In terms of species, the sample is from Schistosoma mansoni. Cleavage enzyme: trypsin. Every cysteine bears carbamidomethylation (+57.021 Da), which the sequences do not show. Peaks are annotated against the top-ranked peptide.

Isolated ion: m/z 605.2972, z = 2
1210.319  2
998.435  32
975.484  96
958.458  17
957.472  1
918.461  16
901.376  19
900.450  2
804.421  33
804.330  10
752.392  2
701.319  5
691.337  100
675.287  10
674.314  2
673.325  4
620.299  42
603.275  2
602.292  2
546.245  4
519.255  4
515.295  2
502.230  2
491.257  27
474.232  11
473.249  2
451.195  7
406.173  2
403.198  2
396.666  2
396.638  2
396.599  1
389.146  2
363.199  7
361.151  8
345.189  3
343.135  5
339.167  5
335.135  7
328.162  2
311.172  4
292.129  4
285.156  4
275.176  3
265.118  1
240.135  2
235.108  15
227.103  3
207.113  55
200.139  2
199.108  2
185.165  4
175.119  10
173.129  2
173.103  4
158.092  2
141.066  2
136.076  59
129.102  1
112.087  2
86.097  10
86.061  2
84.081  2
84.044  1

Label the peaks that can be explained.
ion	m/z
y1	175.119
y3	363.199
y4	491.257
y5	620.299
y6	691.337
y7	804.421
y8	918.461
y9	975.484
b2	235.108
b3	292.129
b4	406.173
b5	519.255
y1-17	158.092
y3-18	345.189
y4-18	473.249
y4-17	474.232
y5-18	602.292
y5-17	603.275
y6-18	673.325
y6-17	674.314
y8-18	900.450
y9-18	957.472
y9-17	958.458
b4-17	389.146
b5-17	502.230
b7-18	701.319
a2	207.113
int GNL	285.156
int YGN	335.135
immonium E-18	84.044
immonium L/I	86.097
immonium R-17	112.087
immonium Y	136.076

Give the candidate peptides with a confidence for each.
AYGNLAEQSTR, 0.99
Likely co-fragmented peptide: VIPPEEGGCPR/2 at m/z 605.80, with y5 546.245, y6 675.287, y7 804.330, y9 998.435